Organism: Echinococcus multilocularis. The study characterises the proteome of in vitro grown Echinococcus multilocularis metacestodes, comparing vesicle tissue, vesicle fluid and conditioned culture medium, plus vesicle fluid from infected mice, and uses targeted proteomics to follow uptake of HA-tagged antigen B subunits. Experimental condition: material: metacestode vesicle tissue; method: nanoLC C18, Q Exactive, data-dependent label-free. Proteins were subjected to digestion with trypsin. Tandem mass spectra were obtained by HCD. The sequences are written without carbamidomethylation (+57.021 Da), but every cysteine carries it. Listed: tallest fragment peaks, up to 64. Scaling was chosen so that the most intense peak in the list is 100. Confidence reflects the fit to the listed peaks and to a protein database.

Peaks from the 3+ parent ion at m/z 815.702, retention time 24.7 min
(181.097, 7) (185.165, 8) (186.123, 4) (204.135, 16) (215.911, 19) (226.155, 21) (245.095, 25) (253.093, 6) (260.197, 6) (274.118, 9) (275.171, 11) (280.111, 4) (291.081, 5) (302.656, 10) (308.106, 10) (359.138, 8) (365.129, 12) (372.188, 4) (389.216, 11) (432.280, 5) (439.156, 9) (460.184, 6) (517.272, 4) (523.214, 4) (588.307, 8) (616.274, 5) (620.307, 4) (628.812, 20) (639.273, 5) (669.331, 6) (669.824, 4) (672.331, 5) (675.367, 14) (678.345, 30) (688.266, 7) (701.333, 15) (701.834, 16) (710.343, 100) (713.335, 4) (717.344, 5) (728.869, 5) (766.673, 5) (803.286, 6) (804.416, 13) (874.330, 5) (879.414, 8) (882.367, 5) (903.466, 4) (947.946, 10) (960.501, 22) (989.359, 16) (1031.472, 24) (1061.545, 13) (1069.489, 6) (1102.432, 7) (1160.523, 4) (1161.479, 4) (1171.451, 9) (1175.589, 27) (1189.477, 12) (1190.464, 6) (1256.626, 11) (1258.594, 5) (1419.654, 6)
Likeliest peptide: FCGWHDADLSPKGEQEAQNAGK 99%
Share of listed intensity explained: 38%
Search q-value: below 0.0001
Protein match: phosphoglycerate mutase (2,3-diphosphoglycerate-dependent) (EmuJ_000799500, A0A068YDW9)
Measured neutral mass: 2444.084 Da
Order not shown by the fragments: P11-K12, G13-Q15, G21-K22
Interpreted peaks: 186.12 [y(2)-H2O]; 204.14 [y(2)]; 275.17 [y(3)]; 280.11 [a(2)]; 308.11 [b(2)]; 365.13 [b(3)]; 372.19 [y(4)-NH3]; 389.22 [y(4)]; 439.16 [int. HDAD]; 517.27 [y(5)]; 588.31 [y(6)]; 620.31 [y(12)-NH3 2+]; 628.81 [y(12) 2+]; 672.33 [y(13) 2+]; 688.27 [b(5)]; 713.34 [y(20) 3+]; 717.34 [y(7)]; 728.87 [y(14) 2+]; 766.67 [y(21) 3+]; 803.29 [b(6)]; 874.33 [b(7)]; 879.41 [y(17) 2+]; 947.95 [y(18) 2+]; 989.36 [b(8)]; 1031.47 [y(10)]; 1069.49 [y(20) 2+]; 1102.43 [b(9)]; 1161.48 [a(10)]; 1171.45 [b(10)-H2O]; 1189.48 [b(10)]; 1256.63 [y(12)]
Probable second peptide in the scan: VLPM(ox)NTGVEGGETALK (2+), giving 260.20 [y(2)]; 432.28 [y(4)]; 675.37 [y(7)]; 960.50 [y(10)]; 1061.55 [y(11)]; 1175.59 [y(12)]